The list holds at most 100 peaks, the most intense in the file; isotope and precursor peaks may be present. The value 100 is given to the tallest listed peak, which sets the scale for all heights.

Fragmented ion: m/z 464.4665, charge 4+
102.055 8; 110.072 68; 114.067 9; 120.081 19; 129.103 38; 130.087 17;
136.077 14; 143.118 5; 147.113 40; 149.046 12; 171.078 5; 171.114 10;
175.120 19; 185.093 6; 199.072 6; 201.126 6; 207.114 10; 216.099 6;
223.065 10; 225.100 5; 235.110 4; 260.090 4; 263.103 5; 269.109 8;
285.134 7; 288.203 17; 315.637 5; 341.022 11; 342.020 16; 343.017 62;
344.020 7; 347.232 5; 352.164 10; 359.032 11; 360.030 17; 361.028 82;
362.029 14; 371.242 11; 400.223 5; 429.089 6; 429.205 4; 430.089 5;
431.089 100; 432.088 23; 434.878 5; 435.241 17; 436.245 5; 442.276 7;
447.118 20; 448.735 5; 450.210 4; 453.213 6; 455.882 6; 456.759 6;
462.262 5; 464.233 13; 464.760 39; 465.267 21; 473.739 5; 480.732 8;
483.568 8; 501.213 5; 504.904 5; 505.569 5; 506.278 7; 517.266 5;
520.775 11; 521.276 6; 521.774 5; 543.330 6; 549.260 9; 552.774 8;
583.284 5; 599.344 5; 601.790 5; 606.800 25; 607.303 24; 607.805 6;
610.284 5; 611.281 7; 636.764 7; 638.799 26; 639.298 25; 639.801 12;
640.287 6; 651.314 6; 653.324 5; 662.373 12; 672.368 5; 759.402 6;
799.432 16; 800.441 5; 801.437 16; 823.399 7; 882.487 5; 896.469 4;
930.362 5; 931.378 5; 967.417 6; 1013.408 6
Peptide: NEVFHMHHSETAM(+15.99)LR (confidence 99%)
Calculated monoisotopic mass: 1853.8301 Da
Precursor mass error: +3.6 ppm
Explained intensity: 19%
From protein: Glycine dehydrogenase (decarboxylating), mitochondrial (GCV2, P49095)
Position in protein: 541-555
Interpreted peaks:
m/z 102.055: imm(E)
m/z 110.072: imm(H)
m/z 120.081: imm(F)
m/z 175.120: y1+
m/z 216.099: a2+
m/z 288.203: y2+
m/z 371.242: y3-CH4SO+
m/z 435.241: y3+
m/z 436.245: y3+ 13C
m/z 442.276: y4-CH4SO+
m/z 448.735: y8-CH4SO++
m/z 455.882: y11+++
m/z 480.732: y8++
m/z 504.904: y12+++
m/z 506.278: y4+
m/z 517.266: y9-CH4SO++
m/z 543.330: y5-CH4SO+
m/z 549.260: y9++
m/z 672.368: y6-CH4SO+
m/z 759.402: y7-CH4SO+
m/z 823.399: y7+

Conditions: The specimen is from Saccharomyces cerevisiae. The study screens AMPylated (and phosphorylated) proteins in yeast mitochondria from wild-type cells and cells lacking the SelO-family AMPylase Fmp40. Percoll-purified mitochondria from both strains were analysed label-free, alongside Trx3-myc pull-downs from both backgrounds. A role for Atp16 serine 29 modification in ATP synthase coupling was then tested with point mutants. Conditions of this sample: material: mitochondria; genotype: fmp40 deletion; method: Orbitrap Exploris 480, DDA positive mode. Digestion was done with trypsin. Fragmentation | HCD.